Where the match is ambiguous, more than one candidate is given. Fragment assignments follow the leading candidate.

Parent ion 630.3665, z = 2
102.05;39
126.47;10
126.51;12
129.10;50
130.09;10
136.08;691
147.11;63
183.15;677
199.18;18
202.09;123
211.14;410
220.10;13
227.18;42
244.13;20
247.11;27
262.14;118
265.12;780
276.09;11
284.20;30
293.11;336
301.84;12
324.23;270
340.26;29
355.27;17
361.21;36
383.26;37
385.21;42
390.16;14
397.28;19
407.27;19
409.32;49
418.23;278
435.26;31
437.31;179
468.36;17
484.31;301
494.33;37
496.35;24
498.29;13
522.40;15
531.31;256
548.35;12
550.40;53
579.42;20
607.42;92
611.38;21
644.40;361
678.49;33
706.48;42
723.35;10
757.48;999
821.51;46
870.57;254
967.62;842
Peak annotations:
147.11 → y(1) +K
262.14 → y(2) +D
361.21 → y(3) +V
418.23 → y(4) +G
531.31 → y(5) +L
644.40 → y(6) +L
757.48 → y(7) +L
870.57 → y(8) +I
967.62 → y(9) +P
484.31 → y(9)^2
293.11 → b(2) +YE
390.16 → b(3) +P
129.10 → y(1)-H2O
130.09 → y(1)-NH3
244.13 → y(2)-H2O
265.12 → a(2)
183.15 → internal PI-CO
199.18 → internal IL-CO
211.14 → internal PI
227.18 → internal IL
284.20 → internal LLG
324.23 → internal PIL
340.26 → internal ILL
383.26 → internal LLGV
385.21 → internal LGVD
397.28 → internal LLLG
437.31 → internal PILL
550.40 → internal PILLL
607.42 → internal PILLLG
102.05 → immonium E
136.08 → immonium Y
Candidate: YEPILLLGVDK
Assignment confidence: 99%
Runners-up: -
Modified residues: none; Precursor error: +0.9 ppm; Cleavages seen: 9 of 10; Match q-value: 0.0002; Residues whose order the peaks leave open: Y1-E2

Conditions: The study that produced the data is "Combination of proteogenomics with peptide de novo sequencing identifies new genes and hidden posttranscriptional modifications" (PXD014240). The sample originates from Sordaria macrospora. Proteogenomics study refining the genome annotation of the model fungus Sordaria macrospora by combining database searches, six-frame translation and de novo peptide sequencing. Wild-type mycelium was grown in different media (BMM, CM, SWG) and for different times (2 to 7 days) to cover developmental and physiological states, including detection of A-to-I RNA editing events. Experimental condition: strain: R19027 (wild type); genotype: wild type; genome: PRJNA391581; material: mycelium; time: 7 days; medium: BMM liquid medium; method: trypsin digestion, pH 8. Proteolytic enzyme: trypsin.